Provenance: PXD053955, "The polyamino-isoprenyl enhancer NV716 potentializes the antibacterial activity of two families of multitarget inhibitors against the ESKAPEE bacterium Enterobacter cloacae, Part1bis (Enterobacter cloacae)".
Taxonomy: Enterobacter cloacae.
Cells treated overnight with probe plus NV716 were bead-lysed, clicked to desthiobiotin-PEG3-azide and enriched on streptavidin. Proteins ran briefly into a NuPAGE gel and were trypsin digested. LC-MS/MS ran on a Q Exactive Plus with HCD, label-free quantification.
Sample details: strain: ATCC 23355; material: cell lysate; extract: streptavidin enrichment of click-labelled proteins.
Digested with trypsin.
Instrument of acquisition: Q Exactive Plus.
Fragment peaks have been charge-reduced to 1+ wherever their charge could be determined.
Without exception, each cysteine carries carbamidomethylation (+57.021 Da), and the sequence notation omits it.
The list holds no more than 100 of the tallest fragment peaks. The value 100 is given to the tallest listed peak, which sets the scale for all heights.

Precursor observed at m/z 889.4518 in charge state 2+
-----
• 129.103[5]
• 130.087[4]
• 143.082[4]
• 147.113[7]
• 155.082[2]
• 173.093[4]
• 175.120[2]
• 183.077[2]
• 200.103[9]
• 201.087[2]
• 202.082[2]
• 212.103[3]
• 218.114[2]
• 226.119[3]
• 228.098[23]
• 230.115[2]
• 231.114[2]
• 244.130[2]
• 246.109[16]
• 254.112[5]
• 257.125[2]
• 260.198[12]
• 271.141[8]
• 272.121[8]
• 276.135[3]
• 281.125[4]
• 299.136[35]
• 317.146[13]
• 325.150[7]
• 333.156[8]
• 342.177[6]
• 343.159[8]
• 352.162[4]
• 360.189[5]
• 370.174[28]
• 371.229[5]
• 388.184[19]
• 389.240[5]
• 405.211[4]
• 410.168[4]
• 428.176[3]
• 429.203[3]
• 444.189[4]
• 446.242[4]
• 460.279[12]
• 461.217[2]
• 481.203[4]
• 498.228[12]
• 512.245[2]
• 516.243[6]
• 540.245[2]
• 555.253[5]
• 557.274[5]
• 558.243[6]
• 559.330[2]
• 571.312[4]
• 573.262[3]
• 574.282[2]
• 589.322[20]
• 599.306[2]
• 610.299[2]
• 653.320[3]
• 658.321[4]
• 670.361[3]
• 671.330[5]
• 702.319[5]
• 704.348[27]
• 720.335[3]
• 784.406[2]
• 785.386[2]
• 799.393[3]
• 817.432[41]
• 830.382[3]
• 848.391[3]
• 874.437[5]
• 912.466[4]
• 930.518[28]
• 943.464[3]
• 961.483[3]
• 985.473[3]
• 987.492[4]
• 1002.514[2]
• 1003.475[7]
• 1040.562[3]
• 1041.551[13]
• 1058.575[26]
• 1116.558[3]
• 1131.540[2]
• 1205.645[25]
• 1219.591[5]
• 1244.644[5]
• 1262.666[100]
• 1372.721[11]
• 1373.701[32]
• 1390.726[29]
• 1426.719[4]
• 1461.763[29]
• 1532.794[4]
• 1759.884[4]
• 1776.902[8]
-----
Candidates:
- SGTAAQGFQILDEAELK	0.99
Formula: C77H124N20O28
Bonds covered: 14 of 16
From protein: Recombination-associated protein RdgC (rdgC, A0ABD0BTH9)
Measured neutral mass: 1776.889 Da
Residues whose order the peaks leave open: S1-T3
Assignments: 129.10 (y1-18), 130.09 (y1-17), 143.08 (internal-AA), 147.11 (y1), 155.08 (internal-TA-18), 173.09 (internal-TA), 183.08 (internal-EA-18), 200.10 (internal-AQ), 201.09 (internal-EA), 212.10 (internal-GTA-18), 218.11 (a3), 226.12 (internal-TAA-18), 228.10 (b3-18), 230.12 (internal-GTA), 244.13 (internal-TAA), 246.11 (b3), 257.13 (internal-AQG), 260.20 (y2), 271.14 (internal-AAQ), 276.14 (internal-FQ), 299.14 (b4-18), 317.15 (b4), 333.16 (internal-QGF), 360.19 (a5), 370.17 (b5-18), 371.23 (y3-18), 388.18 (b5), 389.24 (y3), 429.20 (internal-LDEA), 446.24 (internal-GFQI), 460.28 (y4), 461.22 (internal-QGFQ), 498.23 (b6-18), 516.24 (b6), 555.25 (b7-18), 571.31 (y5-18), 573.26 (b7), 589.32 (y5), 702.32 (b8-18), 704.35 (y6), 720.34 (b8), 817.43 (y7), 830.38 (b9-18), 848.39 (b9), 930.52 (y8), 943.46 (b10-18), 961.48 (b10), 1040.56 (y9-18), 1041.55 (y9-17), 1058.58 (y9), 1205.65 (y10), 1262.67 (y11), 1372.72 (y12-18), 1373.70 (y12-17), 1390.73 (y12), 1461.76 (y13), 1532.79 (y14)